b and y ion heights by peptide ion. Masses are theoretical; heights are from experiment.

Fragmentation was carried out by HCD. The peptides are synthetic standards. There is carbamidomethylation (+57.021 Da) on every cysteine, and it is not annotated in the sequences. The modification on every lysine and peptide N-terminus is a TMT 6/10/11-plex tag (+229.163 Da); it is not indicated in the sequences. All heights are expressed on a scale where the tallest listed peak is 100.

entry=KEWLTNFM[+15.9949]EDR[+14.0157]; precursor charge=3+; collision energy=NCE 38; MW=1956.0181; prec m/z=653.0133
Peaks
1241.562 | 2 = y9
1230.725 | 3 = b6
1116.682 | 2 = b5
1055.483 | 2 = y8
1015.634 | 4 = b4
942.399 | 5 = y7
902.550 | 5 = b3
884.953 | 4 = b10++
827.439 | 3 = b9++
762.918 | 3 = b8++
716.471 | 7 = b2
689.400 | 27 = b7++
615.866 | 75 = b6++
587.428 | 5 = b1
580.240 | 2 = y4
558.845 | 32 = b5++
508.321 | 48 = b4++
451.779 | 63 = b3++
433.204 | 9 = y3
358.739 | 76 = b2++
304.162 | 52 = y2
294.218 | 10 = b1++
189.135 | 100 = y1

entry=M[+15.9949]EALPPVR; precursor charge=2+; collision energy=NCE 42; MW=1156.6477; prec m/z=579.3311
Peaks
781.457 | 18 = y7
690.369 | 20 = b4
652.414 | 27 = y6
581.377 | 8 = y5
577.285 | 17 = b3
506.248 | 9 = b2
468.293 | 49 = y4
377.206 | 4 = b1
371.240 | 7 = y3
274.187 | 2 = y2
175.119 | 100 = y1

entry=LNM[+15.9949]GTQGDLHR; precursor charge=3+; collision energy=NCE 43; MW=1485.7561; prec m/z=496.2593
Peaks
883.438 | 2 = y8
826.417 | 3 = y7
762.402 | 2 = b5
725.369 | 15 = y6
661.354 | 8 = b4
604.333 | 7 = b3
597.310 | 31 = y5
540.289 | 4 = y4
457.297 | 100 = b2
425.262 | 43 = y3
343.254 | 29 = b1
312.178 | 16 = y2
299.159 | 1 = y5++
213.135 | 3 = y3++
175.119 | 45 = y1
156.593 | 4 = y2++

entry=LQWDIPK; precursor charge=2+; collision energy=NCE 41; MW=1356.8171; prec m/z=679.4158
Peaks
1015.577 | 2 = y6
887.519 | 5 = y5
885.503 | 11 = b5
772.419 | 92 = b4
701.440 | 7 = y4
657.392 | 6 = b3
586.413 | 17 = y3
473.328 | 100 = y2
471.313 | 32 = b2
376.276 | 21 = y1
343.254 | 38 = b1

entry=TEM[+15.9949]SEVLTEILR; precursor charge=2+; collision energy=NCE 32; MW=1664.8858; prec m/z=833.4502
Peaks
1491.781 | 20 = b11
1378.697 | 21 = b10
1335.682 | 19 = y11
1265.613 | 29 = b9
1206.640 | 11 = y10
1059.604 | 47 = y9
1035.523 | 23 = b7
972.572 | 37 = y8
922.439 | 35 = b6
843.530 | 32 = y7
823.370 | 29 = b5
744.461 | 20 = y6
631.377 | 12 = y5
607.296 | 13 = b3
530.330 | 8 = y4
460.260 | 63 = b2
401.287 | 54 = y3
331.218 | 49 = b1
288.203 | 17 = y2
175.119 | 100 = y1

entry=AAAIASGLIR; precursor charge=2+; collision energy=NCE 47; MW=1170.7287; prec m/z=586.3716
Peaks
884.540 | 3 = b8
871.536 | 7 = y9
800.499 | 5 = y8
771.456 | 20 = b7
729.462 | 3 = y7
714.435 | 10 = b6
627.403 | 18 = b5
616.378 | 6 = y6
556.366 | 40 = b4
545.341 | 5 = y5
458.309 | 6 = y4
443.282 | 77 = b3
401.287 | 2 = y3
372.244 | 44 = b2
301.207 | 39 = b1
288.203 | 9 = y2
175.119 | 100 = y1

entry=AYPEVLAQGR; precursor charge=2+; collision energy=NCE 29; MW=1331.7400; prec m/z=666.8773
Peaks
1158.636 | 12 = b9
1032.547 | 50 = y9
973.556 | 25 = b7
902.518 | 25 = b6
869.484 | 100 = y8
789.434 | 38 = b5
690.366 | 25 = b4
643.389 | 25 = y6
464.271 | 88 = b2
301.207 | 50 = b1
175.119 | 12 = y1